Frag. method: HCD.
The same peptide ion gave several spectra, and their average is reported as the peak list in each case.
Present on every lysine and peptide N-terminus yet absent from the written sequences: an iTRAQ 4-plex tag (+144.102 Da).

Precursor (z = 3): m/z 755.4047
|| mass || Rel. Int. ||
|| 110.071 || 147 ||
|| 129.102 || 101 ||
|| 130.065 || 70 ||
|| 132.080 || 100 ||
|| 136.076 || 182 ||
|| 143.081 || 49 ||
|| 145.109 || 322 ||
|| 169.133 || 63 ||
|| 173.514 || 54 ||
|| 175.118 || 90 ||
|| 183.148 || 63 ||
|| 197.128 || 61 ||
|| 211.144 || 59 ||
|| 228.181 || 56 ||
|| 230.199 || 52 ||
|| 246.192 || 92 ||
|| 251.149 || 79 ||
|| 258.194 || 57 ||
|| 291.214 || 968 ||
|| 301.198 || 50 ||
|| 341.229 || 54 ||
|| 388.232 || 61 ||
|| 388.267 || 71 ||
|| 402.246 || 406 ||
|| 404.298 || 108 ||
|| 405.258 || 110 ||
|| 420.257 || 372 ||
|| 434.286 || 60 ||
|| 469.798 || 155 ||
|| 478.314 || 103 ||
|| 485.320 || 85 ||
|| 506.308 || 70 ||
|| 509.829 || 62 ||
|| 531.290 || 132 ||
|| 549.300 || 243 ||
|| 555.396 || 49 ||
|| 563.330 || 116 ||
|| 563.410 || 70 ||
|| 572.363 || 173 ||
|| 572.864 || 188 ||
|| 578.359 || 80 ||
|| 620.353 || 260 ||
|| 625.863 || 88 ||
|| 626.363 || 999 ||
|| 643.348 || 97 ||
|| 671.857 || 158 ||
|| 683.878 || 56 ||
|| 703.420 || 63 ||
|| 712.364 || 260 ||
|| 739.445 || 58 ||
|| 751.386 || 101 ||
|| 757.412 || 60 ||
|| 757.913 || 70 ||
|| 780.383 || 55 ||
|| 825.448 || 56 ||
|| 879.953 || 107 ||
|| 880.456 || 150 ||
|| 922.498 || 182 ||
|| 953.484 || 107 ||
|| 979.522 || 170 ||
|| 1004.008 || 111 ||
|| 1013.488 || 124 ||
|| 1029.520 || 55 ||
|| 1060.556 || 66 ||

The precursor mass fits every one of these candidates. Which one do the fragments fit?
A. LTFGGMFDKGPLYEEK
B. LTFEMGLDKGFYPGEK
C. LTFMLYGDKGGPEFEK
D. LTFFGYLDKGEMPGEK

LTFGGMFDKGPLYEEK (A). How many b and y ions match? 21 for A, 7 for B, 8 for C and 7 for D.

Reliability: 99%
Fragment annotation:
136.076	imm(Y)
145.109	tag ion
183.148	PL-CO internal
211.144	PL internal
230.199	a1
258.194	b1
291.214	y1
341.229	b2-H2O
388.232	DK internal
402.246	y2-H2O
420.257	y2
478.314	a3
506.308	b3
531.290	y3-H2O
549.300	y3
563.330	b4
620.353	b5
626.363	y8++
643.348	b9++
671.857	b10++
683.878	y9++
712.364	y4
751.386	b6
757.412	y10++
757.913	y10++ iso1
825.448	y5
879.953	y13++
880.456	b7-H2O
922.498	y6
953.484	y14++
979.522	y7
1004.008	y15++
1013.488	b8